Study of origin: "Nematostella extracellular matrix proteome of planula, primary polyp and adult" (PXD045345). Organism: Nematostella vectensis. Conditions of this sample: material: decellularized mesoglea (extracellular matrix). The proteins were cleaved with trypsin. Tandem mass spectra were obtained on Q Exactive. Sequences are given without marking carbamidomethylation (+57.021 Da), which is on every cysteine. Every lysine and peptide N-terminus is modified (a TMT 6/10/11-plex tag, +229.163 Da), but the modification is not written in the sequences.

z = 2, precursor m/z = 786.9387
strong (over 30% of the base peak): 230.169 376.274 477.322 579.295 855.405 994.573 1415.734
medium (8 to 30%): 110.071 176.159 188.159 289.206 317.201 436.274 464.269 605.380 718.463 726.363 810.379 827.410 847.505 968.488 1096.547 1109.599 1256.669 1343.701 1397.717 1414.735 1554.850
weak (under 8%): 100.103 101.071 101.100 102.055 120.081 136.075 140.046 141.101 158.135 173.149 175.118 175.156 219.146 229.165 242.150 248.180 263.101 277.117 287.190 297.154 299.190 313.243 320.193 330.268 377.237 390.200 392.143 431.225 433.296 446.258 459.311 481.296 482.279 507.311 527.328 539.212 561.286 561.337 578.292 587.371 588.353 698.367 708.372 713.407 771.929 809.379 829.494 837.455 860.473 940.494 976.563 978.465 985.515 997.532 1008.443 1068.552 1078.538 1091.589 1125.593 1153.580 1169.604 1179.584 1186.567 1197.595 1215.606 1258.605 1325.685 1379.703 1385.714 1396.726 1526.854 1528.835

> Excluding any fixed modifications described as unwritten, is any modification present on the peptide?
Modifications to report: none.

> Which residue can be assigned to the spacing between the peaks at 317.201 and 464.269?
The spacing of 147.068 matches phenylalanine (F), whose residue mass is 147.068.

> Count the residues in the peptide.
Residues: 9.

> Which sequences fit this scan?
SFDFELQTK, probability 99%

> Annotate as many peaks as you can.
230.169 = tag ion, 579.295 = b3, 855.405 = b5, 477.322 = y2, 994.573 = y6, 376.274 = y1, 718.463 = y4, 605.380 = y3, 317.201 = b1, 968.488 = b6, 1096.547 = b7, 726.363 = b4, 464.269 = b2, 827.410 = a5, 847.505 = y5, 1109.599 = y7, 289.206 = a1, 1256.669 = y8, 436.274 = a2, 1197.595 = b8, 588.353 = y3-NH3, 120.081 = immonium F, 940.494 = a6, 1068.552 = a7, 101.071 = immonium Q, 698.367 = a4, 277.117 = int. FE, 587.371 = y3-H2O, 829.494 = y5-H2O, 263.101 = int. FD, 1179.584 = b8-H2O, 392.143 = int. DFE, 446.258 = b2-H2O, 459.311 = y2-H2O, 102.055 = immonium E, 1078.538 = b7-H2O, 1169.604 = a8, 242.150 = int. LQ, 539.212 = int. FDFE, 561.286 = b3-H2O, 1091.589 = y7-H2O, 390.200 = int. FEL, 976.563 = y6-H2O